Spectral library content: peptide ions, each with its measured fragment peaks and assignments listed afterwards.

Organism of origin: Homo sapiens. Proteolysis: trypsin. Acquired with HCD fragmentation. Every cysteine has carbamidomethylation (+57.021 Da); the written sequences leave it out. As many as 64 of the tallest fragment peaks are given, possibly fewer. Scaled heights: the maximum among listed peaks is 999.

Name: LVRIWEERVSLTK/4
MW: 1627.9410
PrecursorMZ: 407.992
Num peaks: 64
110.072 25
120.081 60
129.103 216 y(1)-H2O
130.087 155 y(1)-NH3
134.994 57
147.113 174 y(1)
159.092 108 immonium W
173.129 27
175.119 48
185.165 153 a(2)
187.145 194
199.181 54
215.139 115
227.679 26
239.151 48
243.134 67
248.160 76 y(2)
320.720 98
322.176 69
352.228 42 y(6) 2+
362.183 70
369.261 64 b(3)
374.229 76
416.260 50
416.749 207 y(7) 2+
455.773 67
459.266 54
466.934 27
472.937 311 y(11) 3+
475.266 55
481.271 166 y(8) 2+
482.345 25 b(4)
485.267 25
492.290 62
499.960 87
505.961 999 y(12) 3+
511.798 45
512.303 50
514.802 26
528.783 43
531.352 43
560.847 102
561.335 70
571.328 49
572.354 141
573.351 49
578.318 90
585.318 80 int(RIWE)
587.354 57
589.310 404
602.343 315
620.861 193
634.859 153 b(10) 2+
663.377 96
671.390 96
674.400 41
676.382 96
684.384 104
685.384 198
693.899 25
694.387 58
694.890 68
702.394 235
773.473 40
Reliability: firm